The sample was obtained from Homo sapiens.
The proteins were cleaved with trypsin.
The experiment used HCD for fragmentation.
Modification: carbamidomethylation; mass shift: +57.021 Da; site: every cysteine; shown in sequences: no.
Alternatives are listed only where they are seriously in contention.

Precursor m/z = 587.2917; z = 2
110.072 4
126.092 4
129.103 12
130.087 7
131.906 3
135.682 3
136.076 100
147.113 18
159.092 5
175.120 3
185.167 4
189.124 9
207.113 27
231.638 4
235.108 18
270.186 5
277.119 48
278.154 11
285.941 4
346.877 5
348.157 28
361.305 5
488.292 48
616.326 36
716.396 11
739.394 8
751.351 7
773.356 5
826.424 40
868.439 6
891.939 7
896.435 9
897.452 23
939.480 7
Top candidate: (+42.01)-AYASNHPIMK, 99%
Calculated mass: 1172.5648 Da | Explained intensity: 72% | Cleavages seen: 6 of 9 | From protein: Carboxypeptidase D (CPD, O75976) | Order not shown by the fragments: A1-Y2, N5-H6, P7-I8
Annotated peaks: imm(H) 110.072 | y1-H2O 129.103 | y1-NH3 130.087 | imm(Y) 136.076 | y1 147.113 | int(YA-CO) 207.113 | int(YA) 235.108 | b2 277.119 | y2 278.154 | b3 348.157 | y4 488.292 | y6 739.394 | y7 826.424 | a8 868.439 | b8 896.435